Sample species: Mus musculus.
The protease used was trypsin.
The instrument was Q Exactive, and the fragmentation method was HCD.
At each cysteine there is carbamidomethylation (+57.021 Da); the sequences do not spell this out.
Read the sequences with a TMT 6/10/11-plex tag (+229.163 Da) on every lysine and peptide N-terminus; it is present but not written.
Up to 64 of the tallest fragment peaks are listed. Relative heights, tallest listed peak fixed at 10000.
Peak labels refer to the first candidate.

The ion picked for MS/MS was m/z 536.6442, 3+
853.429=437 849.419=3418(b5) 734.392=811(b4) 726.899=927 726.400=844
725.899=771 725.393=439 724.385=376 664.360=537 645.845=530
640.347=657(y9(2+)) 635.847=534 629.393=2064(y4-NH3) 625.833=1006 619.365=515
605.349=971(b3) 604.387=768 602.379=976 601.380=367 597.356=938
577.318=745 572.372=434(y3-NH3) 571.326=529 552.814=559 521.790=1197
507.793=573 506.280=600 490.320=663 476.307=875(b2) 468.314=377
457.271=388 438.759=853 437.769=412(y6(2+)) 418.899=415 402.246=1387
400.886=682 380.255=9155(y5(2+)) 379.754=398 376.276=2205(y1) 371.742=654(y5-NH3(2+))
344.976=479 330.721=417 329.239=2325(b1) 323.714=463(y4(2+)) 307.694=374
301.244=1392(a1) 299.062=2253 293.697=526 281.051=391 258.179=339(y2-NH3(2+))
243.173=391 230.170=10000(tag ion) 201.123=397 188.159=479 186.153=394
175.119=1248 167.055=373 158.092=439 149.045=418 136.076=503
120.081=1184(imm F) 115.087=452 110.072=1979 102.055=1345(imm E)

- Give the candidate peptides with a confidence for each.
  {"VFEEDIGGRK": 0.99}

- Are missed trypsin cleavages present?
  Yes, 1: after R9.

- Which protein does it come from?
  Glycerol-3-phosphate dehydrogenase [NAD(+)], cytoplasmic (Gpd1, P13707), residues 40 to 49.

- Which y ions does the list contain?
  y1, y4, y5, y6 and y9.

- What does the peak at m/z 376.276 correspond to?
  m/z 376.276 is labelled y1, which refers to the last residue (K), charge 1+.